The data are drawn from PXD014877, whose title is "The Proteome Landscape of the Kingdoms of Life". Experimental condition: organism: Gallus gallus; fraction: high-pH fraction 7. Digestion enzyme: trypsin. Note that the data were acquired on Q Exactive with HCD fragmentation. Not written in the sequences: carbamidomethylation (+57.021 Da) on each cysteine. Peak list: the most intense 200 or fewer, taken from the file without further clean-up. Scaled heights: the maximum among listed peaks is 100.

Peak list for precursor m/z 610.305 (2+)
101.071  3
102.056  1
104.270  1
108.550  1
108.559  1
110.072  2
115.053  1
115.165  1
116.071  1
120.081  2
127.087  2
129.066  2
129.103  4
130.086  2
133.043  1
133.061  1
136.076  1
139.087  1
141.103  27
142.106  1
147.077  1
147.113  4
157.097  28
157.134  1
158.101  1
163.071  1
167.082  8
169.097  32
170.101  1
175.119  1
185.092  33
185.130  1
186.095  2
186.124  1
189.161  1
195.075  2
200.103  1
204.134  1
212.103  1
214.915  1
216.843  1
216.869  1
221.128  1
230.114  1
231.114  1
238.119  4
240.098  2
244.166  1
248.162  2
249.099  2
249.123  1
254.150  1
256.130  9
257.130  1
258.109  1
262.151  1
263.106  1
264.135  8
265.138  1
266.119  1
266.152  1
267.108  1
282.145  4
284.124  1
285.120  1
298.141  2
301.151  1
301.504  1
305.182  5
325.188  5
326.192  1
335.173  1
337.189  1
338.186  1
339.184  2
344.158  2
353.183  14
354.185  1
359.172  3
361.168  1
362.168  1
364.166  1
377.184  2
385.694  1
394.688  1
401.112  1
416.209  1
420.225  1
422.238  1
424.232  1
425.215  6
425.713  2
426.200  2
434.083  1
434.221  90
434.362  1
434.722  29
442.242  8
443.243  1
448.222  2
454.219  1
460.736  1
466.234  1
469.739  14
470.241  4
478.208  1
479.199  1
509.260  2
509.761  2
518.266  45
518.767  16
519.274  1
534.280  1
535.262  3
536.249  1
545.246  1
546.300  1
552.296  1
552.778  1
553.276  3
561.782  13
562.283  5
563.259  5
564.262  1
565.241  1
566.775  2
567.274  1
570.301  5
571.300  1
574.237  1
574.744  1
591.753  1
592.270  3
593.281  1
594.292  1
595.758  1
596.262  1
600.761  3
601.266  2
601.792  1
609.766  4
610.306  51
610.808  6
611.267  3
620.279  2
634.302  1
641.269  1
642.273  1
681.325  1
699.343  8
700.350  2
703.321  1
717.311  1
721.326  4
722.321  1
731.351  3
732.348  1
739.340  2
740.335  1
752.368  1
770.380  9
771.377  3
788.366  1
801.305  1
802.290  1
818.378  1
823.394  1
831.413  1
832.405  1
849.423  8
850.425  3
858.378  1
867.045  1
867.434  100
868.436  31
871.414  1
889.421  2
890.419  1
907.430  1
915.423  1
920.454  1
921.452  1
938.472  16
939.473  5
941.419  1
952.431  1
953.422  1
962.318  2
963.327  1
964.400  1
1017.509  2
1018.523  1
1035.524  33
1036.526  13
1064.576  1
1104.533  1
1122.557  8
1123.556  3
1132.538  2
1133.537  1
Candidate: PSPAPAEQHGTK
Confidence in the match: firm
Mods: none
Chemical formula: C52H82N16O18
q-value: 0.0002
Source protein: Long-chain specific acyl-CoA dehydrogenase, mitochondrial (RCJMB04_19o8, Q5ZJ93)
Protein positions: 24-35
Species: Gallus gallus
Measured neutral mass: 1218.595 Da
Peptide ends: one end was not made by the enzyme
Stretches of unproven order: none
Peak assignments:
* 867.434 = y(8)
* 434.221 = y(8)(2+)
* 610.306 = precursor(2+)
* 518.266 = y(10)(2+)
* 1035.524 = y(10)
* 185.092 = b(2)
* 169.097 = PA internal
* 868.436 = y(8) M+1
* 434.722 = y(8)(2+) M+1
* 157.097 = a(2)
* 141.103 = PA-28 internal
* 518.767 = y(10)(2+) M+1
* 938.472 = y(9)
* 353.183 = b(4)
* 469.739 = y(9)(2+)
* 1036.526 = y(10) M+1
* 561.782 = y(11)(2+)
* 770.380 = y(7)
* 256.130 = SPA internal
* 264.135 = b(3)-18
* 167.082 = b(2)-18
* 442.242 = y(4)
* 849.423 = y(8)-18
* 699.343 = y(6)
* 1122.557 = y(11)
* 425.215 = y(4)-17
* 610.808 = precursor(2+) M+1
* 570.301 = y(5)
* 562.283 = y(11)(2+) M+1
* 939.473 = y(9) M+1
* 325.188 = a(4)
* 305.182 = y(3)
* 563.259 = PAEQH internal
* 238.119 = SPA-18 internal
* 129.103 = y(1)-18
* 282.145 = b(3)
* 147.113 = y(1)
* 470.241 = y(9)(2+) M+1
* 101.071 = Imm-Q
* 553.276 = y(5)-17
* 850.425 = y(8)-18 M+1
* 1123.556 = y(11) M+1
* 771.377 = y(7) M+1
* 1017.509 = y(10)-18
* 240.098 = EQ-18 internal
* 620.279 = PAEQHG internal
* 377.184 = y(7)-17(2+)
* 110.072 = Imm-H
* 426.200 = PAEQ internal
* 509.260 = y(10)-18(2+)
* 130.086 = y(1)-17
* 298.141 = PAE internal
* 186.095 = b(2) M+1
* 700.350 = y(6) M+1
* 248.162 = y(2)
* 509.761 = y(10)-18(2+) M+1
* 142.106 = PA-28 internal M+1
* 601.792 = precursor-17(2+)
* 170.101 = PA internal M+1
* 424.232 = y(4)-18
* 230.114 = EQ-28 internal
* 354.185 = b(4) M+1
* 552.778 = y(11)-18(2+)
* 920.454 = y(9)-18
* 564.262 = PAEQH internal M+1
* 466.234 = PAPAE internal
* 443.243 = y(4) M+1
* 594.292 = PAPAEQ internal
* 158.101 = a(2) M+1
* 337.189 = PAPA internal
* 335.173 = b(4)-18
* 102.056 = Imm-E
* 265.138 = b(3)-18 M+1
* 921.452 = y(9)-18 M+1
* 519.274 = y(10)(2+) M+2
* 460.736 = y(9)-18(2+)
* 752.368 = y(7)-18
* 571.300 = y(5) M+1
* 257.130 = SPA internal M+1
* 385.694 = y(7)(2+)
* 258.109 = EQ internal
* 266.152 = PAP internal
* 326.192 = a(4) M+1
* 254.150 = a(3)